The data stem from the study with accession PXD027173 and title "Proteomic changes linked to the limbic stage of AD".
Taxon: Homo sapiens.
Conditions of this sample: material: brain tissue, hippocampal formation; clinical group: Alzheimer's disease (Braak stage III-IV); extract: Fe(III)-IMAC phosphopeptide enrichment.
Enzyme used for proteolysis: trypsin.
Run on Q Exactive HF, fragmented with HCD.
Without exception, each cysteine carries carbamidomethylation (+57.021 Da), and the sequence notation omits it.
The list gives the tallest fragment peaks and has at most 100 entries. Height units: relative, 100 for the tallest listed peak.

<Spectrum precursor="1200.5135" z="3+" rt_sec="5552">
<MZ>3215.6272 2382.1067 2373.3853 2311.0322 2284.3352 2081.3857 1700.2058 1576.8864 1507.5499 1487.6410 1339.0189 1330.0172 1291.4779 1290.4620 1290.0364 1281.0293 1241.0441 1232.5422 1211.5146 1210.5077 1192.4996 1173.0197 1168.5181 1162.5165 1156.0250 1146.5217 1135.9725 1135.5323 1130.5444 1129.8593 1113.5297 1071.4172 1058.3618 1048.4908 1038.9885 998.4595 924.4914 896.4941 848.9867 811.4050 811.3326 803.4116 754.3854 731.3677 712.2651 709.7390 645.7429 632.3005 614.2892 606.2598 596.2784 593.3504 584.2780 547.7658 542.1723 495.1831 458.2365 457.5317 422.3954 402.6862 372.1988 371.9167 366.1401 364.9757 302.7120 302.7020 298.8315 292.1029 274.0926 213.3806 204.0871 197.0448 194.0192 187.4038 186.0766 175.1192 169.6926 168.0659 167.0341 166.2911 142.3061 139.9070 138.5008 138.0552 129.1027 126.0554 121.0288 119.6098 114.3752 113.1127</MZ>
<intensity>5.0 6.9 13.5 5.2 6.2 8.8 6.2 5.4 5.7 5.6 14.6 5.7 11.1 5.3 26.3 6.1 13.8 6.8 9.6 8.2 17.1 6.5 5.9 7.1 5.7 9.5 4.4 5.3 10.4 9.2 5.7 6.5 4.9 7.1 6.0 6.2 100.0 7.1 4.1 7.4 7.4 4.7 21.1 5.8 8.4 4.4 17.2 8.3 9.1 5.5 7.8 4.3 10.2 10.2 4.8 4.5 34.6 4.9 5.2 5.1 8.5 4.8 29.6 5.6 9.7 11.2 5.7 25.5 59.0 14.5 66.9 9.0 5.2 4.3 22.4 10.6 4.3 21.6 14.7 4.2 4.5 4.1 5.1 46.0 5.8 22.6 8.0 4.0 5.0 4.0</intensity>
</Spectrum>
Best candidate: SAGRPDAVGLPGPGGSEDTASDVSEPSGS[Phospho]AVSS[Phospho]PGER, 35%; or SAGRPDAVGLPGPGGSEDTASDVSEPS[Phospho]GSAVSS[Phospho]PGER, 20%; or SAGRPDAVGLPGPGGSEDTASDVSEPSGS[Phospho]AVS[Phospho]SPGER, 10%; or SAGRPDAVGLPGPGGSEDTASDVSEPS[Phospho]GS[Phospho]AVSSPGER, 5%; or something unlisted, 30%
Neutral mass: 3598.519 Da
Peak annotations under the best match: 924.49 b10, 458.24 y4, 754.39 b8, 645.74 y12++, 1192.50 y12-H3PO4, 175.12 y1, 584.28 b6, 1146.52 b25-H2O++, 614.29 y6-H3PO4, 372.20 b4, 712.27 y6, 811.41 b9, 811.33 y7, 896.49 a10, 1038.99 b23-NH3++, 1330.02 y27-NH3++, 1290.46 y12